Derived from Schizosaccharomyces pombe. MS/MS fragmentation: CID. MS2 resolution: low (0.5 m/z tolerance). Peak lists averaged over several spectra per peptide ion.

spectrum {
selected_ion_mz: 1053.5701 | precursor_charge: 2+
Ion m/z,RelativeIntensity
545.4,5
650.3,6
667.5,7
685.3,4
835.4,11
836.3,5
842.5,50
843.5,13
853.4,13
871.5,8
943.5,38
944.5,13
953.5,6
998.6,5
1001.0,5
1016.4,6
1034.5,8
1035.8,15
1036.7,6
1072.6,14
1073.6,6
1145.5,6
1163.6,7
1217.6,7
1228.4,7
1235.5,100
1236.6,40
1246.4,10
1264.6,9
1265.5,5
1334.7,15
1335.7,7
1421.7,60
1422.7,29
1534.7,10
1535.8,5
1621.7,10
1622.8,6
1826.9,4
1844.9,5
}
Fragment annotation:
545.4 → y5
685.3 → b7
842.5 → y8
853.4 → b9-H2O
871.5 → b9
943.5 → y9
944.5 → y9+i
953.5 → y18²⁺
1016.4 → b10-H2O
1034.5 → b10
1072.6 → y10
1073.6 → y10+i
1145.5 → b11-H2O
1163.6 → b11
1217.6 → y11-H2O
1235.5 → y11
1236.6 → y11+i
1264.6 → b12
1265.5 → b12+i
1334.7 → y12
1335.7 → y12+i
1421.7 → y13
1422.7 → y13+i
1534.7 → y14
1535.8 → y14+i
1621.7 → y15
1622.8 → y15+i
1826.9 → b18-H2O
1844.9 → b18
Matches: {"VTVGQSISVYETPSLALVDK": "secure"}
Monoisotopic mass: 2105.1256 Da
Intensity explained: 85%
Protein match: Eukaryotic translation initiation factor 3 subunit B (SPAC25G10.08, Q10425)
Location: 325-344